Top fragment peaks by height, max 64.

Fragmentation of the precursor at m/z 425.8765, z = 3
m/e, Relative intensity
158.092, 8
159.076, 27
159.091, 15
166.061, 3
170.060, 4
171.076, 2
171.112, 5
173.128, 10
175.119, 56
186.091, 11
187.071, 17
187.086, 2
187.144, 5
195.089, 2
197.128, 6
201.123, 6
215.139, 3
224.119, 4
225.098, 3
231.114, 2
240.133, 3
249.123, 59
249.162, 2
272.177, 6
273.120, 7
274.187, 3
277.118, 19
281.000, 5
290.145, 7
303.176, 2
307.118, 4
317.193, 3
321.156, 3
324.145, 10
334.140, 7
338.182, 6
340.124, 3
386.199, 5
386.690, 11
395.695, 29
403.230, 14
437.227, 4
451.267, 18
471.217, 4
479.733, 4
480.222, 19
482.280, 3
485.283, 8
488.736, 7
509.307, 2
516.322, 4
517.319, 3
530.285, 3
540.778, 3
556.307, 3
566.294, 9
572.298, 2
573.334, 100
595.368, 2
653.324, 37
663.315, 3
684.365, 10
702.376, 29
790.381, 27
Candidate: GEIWHSDLYR 0.99
Mods: none
Formula: C58H82N16O17
Calculated mass: 1274.6044 Da
Intensity explained: 45%
From protein: tRNA threonylcarbamoyladenosine biosynthesis protein TsaE (SPO3869, Q5LLQ3)
Taxon: Ruegeria pomeroyi
Order not fixed by the main ion series: G1-E2
Peak annotations:
175.119  y1
653.324  y5
395.695  y6++
790.381  y6
159.076  a2
480.222  y7-NH3++
451.267  y3
187.071  b2
159.091  imm(W)
386.690  y6-H2O++
324.145  WH internal
566.294  y4
158.092  y1-NH3
488.736  y7++
338.182  y2
479.733  y7-H2O++
437.227  IWH internal
225.098  HS internal
321.156  y2-NH3
340.124  HSD internal
Another precursor seems to contribute: FEGLLDR, charge 2, m/z 425.23; its peaks: b2 277.118, y2 290.145, b3 334.140, y3 403.230, y5 573.334, y6 702.376

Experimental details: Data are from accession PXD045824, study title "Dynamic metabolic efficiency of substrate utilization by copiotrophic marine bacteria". The study covers Alteromonas macleodii and Ruegeria pomeroyi DSS-3. The sample: strain: DSS-3; material: cells; medium: acetate. The peptides come from proteins digested with trypsin. For these measurements the instrument was Orbitrap Fusion.